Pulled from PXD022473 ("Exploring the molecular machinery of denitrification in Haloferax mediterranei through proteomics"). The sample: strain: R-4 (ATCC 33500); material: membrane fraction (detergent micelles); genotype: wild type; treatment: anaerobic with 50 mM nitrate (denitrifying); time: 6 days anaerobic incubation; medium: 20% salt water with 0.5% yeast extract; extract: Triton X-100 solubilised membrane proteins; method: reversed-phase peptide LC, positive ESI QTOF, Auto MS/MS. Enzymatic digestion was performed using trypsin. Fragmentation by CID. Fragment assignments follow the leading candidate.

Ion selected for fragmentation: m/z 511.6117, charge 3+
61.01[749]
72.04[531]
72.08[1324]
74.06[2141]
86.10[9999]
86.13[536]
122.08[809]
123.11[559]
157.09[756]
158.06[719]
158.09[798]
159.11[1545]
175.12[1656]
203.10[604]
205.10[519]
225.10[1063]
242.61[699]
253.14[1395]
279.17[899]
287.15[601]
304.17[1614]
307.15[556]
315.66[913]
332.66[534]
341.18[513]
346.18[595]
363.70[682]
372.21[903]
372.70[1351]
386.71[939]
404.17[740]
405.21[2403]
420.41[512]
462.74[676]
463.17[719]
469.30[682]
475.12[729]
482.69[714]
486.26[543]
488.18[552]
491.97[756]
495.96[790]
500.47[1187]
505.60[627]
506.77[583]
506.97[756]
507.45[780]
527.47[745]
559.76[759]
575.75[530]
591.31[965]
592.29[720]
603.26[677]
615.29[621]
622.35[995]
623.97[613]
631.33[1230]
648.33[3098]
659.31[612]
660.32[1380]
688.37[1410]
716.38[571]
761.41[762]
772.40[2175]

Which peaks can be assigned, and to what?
[(86.10, "immonium L/I"), (648.33, "y6"), (405.21, "y3"), (772.40, "b7"), (74.06, "a1"), (175.12, "y1"), (304.17, "y2"), (372.70, "y7-17^2"), (72.08, "immonium V"), (631.33, "y11^2"), (225.10, "int(SH)"), (591.31, "y5"), (386.71, "b7^2"), (315.66, "y6-18^2"), (372.21, "y7-18^2"), (158.09, "y1-17"), (761.41, "y7"), (462.74, "b9-18^2"), (505.60, "precursor-18^3"), (659.31, "b6"), (203.10, "y3^2"), (287.15, "y5-18^2"), (716.38, "y13^2"), (486.26, "y4-18"), (341.18, "b4-18")]

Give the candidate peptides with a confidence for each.
TGLSHYLLGSVTER
Confidence: very high
Also possible: none close

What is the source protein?
Universal stress protein (uspA, I3R4U2), residues 113 to 126.

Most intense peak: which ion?
mz=86.10; ion=immonium L/I; description=the immonium ion of leucine or isoleucine

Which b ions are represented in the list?
b6 and b7.

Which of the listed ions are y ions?
y1, y2, y3, y5, y6, y7, y11 and y13.